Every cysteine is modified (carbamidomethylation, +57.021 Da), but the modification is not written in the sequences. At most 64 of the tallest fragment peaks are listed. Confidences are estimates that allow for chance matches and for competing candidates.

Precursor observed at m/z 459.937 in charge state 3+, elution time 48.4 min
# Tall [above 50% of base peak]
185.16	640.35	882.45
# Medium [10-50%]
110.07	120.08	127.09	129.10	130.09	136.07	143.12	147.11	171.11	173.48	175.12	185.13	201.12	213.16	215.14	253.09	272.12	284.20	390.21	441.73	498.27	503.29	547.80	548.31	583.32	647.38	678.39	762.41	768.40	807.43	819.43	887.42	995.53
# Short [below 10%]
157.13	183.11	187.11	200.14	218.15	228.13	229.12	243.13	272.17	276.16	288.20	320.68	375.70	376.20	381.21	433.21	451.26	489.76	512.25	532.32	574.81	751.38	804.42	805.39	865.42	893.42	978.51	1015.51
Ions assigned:
mz,ion
175.12,y1
276.16,y2
390.21,y3
503.29,y4
640.35,y5
320.68,y5^2
768.40,y6
882.45,y7
441.73,y7^2
995.53,y8
498.27,y8^2
547.80,y9^2
583.32,y10^2
213.16,b2
284.20,b3
751.38,y6-NH3
375.70,y6-H2O^2
376.20,y6-NH3^2
865.42,y7-NH3
433.21,y7-NH3^2
978.51,y8-NH3
489.76,y8-NH3^2
574.81,y10-NH3^2
185.16,a2
143.12,AV-CO internal
157.13,LA-CO internal
171.11,AV internal
185.13,LA internal
200.14,LN-CO internal
228.13,LN internal
110.07,Imm-H
Peptide: VLAVLNQHLNTR, 0.99
Chemical formula: C60H104N20O17; Monoisotopic mass: 1376.7888 Da; Matched intensity: 62%; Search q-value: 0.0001; Source protein: DNA-directed RNA polymerase II subunit RPB7 (ROHU_014470, A0A498NTK4); Precursor neutral mass: 1376.789 Da

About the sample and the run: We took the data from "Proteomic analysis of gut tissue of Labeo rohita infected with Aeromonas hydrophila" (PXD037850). The sample is from Labeo rohita. Peptides were generated by digestion with trypsin. The instrument was Orbitrap Fusion, and the fragmentation method was HCD.